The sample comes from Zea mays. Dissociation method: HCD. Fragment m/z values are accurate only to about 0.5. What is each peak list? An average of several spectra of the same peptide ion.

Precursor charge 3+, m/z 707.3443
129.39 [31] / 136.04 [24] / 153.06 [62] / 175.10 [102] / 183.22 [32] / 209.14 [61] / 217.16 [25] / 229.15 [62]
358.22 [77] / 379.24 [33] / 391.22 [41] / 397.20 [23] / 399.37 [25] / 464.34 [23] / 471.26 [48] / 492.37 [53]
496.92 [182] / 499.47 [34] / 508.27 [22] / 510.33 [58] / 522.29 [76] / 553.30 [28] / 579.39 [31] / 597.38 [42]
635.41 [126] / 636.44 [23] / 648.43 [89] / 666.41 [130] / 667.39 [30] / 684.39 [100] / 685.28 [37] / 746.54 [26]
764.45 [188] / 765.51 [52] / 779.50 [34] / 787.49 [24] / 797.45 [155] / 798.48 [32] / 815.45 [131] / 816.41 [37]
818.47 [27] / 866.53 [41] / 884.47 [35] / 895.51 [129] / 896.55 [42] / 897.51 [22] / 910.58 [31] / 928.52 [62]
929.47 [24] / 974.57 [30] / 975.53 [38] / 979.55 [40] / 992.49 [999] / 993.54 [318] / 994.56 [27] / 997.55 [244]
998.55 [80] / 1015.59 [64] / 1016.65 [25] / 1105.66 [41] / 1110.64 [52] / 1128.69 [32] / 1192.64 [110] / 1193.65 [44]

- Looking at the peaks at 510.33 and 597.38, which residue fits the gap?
  Gap 87.05: serine (S), residue mass 87.03.

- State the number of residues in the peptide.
  19 amino acid residues.

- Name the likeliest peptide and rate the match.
  AHSTISSMLSLPMELMTDR 99%

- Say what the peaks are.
  175.10 → y1
209.14 → b2
379.24 → b4-H2O
391.22 → y3
397.20 → b4
492.37 → b5-H2O
496.92 → y8++
508.27 → b10++
510.33 → b5
522.29 → y4
553.30 → y9++
579.39 → b6-H2O
597.38 → b6
635.41 → y5
636.44 → y5 iso1
666.41 → b7-H2O
667.39 → b7-H2O iso1
684.39 → b7
685.28 → b7 iso1
764.45 → y6
765.51 → y6 iso1
815.45 → b8
816.41 → b8 iso1
895.51 → y7
896.55 → y7 iso1
928.52 → b9
929.47 → b9 iso1
974.57 → y8-H2O
975.53 → y8-NH3
992.49 → y8
993.54 → y8 iso1
997.55 → b10-H2O
998.55 → b10-H2O iso1
1015.59 → b10
1016.65 → b10 iso1
1105.66 → y9
1110.64 → b11-H2O
1128.69 → b11
1192.64 → y10
1193.65 → y10 iso1

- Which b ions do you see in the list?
  b2, b4, b5, b6, b7, b8, b9, b10 and b11.

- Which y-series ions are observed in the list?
  y1, y3, y4, y5, y6, y7, y8, y9 and y10.

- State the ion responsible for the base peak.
  The signal at m/z 992.49 is annotated y8: the last 8 residues (PMELMTDR), charge 1+.

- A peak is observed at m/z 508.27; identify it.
  The ion b10++ accounts for m/z 508.27: the first 10 residues (AHSTISSMLS), charge 2+.